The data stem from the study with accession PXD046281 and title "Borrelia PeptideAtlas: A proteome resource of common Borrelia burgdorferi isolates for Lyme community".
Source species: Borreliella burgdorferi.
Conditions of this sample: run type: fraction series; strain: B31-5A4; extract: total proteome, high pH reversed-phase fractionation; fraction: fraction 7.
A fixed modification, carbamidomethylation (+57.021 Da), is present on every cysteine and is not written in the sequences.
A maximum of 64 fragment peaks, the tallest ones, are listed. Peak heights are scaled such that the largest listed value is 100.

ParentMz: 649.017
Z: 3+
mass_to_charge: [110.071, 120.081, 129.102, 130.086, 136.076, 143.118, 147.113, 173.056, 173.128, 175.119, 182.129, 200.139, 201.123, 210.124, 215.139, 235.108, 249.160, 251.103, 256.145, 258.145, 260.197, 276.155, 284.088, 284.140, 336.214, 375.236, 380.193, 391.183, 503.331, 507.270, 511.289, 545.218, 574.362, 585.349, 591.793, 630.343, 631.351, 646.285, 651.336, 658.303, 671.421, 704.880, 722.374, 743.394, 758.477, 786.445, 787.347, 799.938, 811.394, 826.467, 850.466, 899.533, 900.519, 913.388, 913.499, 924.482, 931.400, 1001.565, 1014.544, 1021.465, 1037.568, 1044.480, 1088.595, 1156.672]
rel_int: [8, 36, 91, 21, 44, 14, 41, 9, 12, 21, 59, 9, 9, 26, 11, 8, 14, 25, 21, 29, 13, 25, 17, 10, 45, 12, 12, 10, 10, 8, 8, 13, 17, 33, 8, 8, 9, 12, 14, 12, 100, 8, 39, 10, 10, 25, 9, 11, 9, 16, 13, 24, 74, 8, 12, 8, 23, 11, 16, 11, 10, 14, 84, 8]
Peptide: WVNM[Oxidation]IESGIIDPAKVTR
Match confidence: 0.55
Other possibilities: W[Oxidation]VNMIESGIIDPAKVTR (0.35)
Measured neutral mass: 1944.029 Da
Ion assignments (best match):
ion	m/z
y1	175.119
y3	375.236
y4	503.331
y5	574.362
y6	671.421
y6^2	336.214
y7	786.445
y8	899.533
y11	1156.672